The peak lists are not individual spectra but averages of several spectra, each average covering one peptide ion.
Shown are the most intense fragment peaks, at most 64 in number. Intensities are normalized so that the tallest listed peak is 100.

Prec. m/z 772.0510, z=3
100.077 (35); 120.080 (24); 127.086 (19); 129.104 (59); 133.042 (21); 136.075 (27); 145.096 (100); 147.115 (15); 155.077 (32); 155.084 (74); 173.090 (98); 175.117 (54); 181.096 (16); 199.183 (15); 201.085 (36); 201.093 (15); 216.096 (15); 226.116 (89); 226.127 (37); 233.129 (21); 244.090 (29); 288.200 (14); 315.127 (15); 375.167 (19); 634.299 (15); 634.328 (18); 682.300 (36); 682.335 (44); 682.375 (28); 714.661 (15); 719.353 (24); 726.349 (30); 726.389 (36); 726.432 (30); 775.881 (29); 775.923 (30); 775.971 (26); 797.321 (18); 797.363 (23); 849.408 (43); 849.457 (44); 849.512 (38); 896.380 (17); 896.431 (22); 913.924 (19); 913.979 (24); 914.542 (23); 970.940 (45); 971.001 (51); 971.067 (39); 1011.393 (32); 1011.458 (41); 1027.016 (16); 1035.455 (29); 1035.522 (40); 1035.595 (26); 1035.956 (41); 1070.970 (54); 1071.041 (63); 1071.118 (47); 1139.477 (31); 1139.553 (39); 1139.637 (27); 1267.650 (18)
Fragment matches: 147.115 is y1, 173.090 is b2, 129.104 is y1-H2O, 1027.016 is y18-H2O(2+), 155.084 is b2-H2O, 226.116 is b3-H2O, 145.096 is a2, 120.080 is immonium F
Potential peptides:
1. TAAENEFVGLKKDVDAAFM[Oxidation]NK (prob. 0.60)

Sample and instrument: Material from Homo sapiens was analysed. Fragmented by HCD.